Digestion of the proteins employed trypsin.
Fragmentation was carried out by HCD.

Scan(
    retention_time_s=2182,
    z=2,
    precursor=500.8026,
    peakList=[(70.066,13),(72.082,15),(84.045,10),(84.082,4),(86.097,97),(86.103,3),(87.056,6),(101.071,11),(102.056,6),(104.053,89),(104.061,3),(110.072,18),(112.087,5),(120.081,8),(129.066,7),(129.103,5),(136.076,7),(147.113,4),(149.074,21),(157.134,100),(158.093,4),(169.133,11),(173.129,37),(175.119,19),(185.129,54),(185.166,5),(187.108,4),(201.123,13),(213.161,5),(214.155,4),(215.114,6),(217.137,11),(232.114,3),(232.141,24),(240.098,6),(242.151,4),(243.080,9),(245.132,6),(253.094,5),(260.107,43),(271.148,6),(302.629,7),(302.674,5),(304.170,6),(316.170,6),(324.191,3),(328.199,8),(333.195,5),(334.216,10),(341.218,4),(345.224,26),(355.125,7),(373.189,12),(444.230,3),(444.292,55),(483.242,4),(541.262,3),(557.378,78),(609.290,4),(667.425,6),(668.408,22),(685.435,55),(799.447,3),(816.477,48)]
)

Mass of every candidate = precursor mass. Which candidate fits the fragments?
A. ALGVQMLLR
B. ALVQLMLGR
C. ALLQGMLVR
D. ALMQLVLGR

Answer: D
Compare the matched b and y ions: 5 for A, 5 for B, 3 for C and 10 for D.

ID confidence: firm
Fragment matches: 175.119 = y1+ | 232.141 = y2+ | 345.224 = y3+ | 444.292 = y4+ | 557.378 = y5+ | 685.435 = y6+ | 816.477 = y7+ | 185.129 = b2+ | 316.170 = b3+ | 444.230 = b4+ | 158.093 = y1-NH3+ | 215.114 = y2-NH3+ | 328.199 = y3-NH3+ | 668.408 = y6-NH3+ | 799.447 = y7-NH3+ | 157.134 = a2+ | 185.166 = LV-CO internal | 213.161 = LV internal | 214.155 = QL-CO internal | 217.137 = LM-CO internal | 232.114 = MQ-CO internal | 242.151 = QL internal | 245.132 = LM internal | 260.107 = MQ internal | 341.218 = QLV internal | 373.189 = LMQ internal | 72.082 = imm V | 84.045 = imm Q-NH3 | 86.097 = imm L/I | 101.071 = imm Q | 104.053 = imm M | 112.087 = imm R-NH3